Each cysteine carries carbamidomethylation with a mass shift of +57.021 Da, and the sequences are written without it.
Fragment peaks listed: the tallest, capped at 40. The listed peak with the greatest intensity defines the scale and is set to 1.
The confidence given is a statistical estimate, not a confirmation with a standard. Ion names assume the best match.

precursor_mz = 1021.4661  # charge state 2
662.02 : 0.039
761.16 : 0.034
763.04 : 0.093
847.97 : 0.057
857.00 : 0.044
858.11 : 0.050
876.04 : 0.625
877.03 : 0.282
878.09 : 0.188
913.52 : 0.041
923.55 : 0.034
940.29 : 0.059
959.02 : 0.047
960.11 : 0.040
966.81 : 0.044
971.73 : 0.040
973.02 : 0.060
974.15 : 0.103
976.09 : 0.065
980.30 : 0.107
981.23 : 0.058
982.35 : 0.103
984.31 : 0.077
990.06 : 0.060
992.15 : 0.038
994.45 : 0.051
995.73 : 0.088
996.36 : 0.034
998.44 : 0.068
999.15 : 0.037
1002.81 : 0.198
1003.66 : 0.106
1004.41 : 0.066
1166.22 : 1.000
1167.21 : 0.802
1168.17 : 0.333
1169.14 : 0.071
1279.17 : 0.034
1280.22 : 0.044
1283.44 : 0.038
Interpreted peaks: 940.29 y8; 1166.22 y10 +PE; 763.04 b6; 876.04 b7 +I; 973.02 b8 +P; 858.11 b7-H2O; 877.03 b7 isotope; 1167.21 y10 isotope
Best candidate: DVDCCLIPESPFYLEGK
How sure: good
Formula: C90H136N20O30S2 | Calculated mass: 2040.9173 Da | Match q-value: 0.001 | Neutral mass: 2040.918 Da | Residues the ladder does not order: D1-L6, S10-K17

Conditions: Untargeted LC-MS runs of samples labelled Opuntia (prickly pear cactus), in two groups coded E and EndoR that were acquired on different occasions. The sample was digested using trypsin. Frag. method: CID. Fragments were measured at unit resolution, so match them within 0.5 m/z.